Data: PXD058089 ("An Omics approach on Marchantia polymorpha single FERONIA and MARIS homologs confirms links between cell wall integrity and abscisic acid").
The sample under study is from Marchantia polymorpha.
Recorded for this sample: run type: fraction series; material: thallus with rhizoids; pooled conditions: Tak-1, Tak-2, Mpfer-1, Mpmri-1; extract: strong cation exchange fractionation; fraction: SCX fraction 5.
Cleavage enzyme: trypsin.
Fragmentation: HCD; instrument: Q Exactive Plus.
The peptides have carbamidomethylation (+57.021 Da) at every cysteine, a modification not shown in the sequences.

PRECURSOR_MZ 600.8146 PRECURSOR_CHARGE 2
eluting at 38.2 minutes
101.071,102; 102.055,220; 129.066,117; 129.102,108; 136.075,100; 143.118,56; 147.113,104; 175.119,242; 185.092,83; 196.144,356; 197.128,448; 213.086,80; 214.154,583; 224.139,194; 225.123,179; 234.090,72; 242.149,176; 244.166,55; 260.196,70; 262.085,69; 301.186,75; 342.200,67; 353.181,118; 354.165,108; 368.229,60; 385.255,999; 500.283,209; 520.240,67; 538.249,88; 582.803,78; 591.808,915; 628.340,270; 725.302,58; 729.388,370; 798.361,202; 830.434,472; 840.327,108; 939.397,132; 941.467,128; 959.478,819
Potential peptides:
  QIETTQDPIR (near certain)
Mods: none | Calculated mass: 1199.6146 Da | Mass error: +0.0 ppm | Explained intensity: 75% | Bonds covered: 7 of 9 | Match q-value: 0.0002 | Source protein: RNA helicase (AXG93_1130s1780, A0A176VG96) | Organism: Marchantia polymorpha | Observed mass: 1199.615 Da | Order taken from the database: Q1-I2, P8-I9
Marked peaks:
175.12	y1 +R
385.26	y3 +PI
500.28	y4 +D
628.34	y5 +Q
729.39	y6 +T
830.43	y7 +T
959.48	y8 +E
242.15	b2 +QI
368.23	y3-NH3
941.47	y8-H2O
224.14	b2-H2O
225.12	b2-NH3
353.18	b3-H2O
354.17	b3-NH3
798.36	b7-H2O
101.07	a1
214.15	a2
591.81	prec-H2O^2
185.09	int. DP-CO
213.09	int. DP
102.06	Imm-E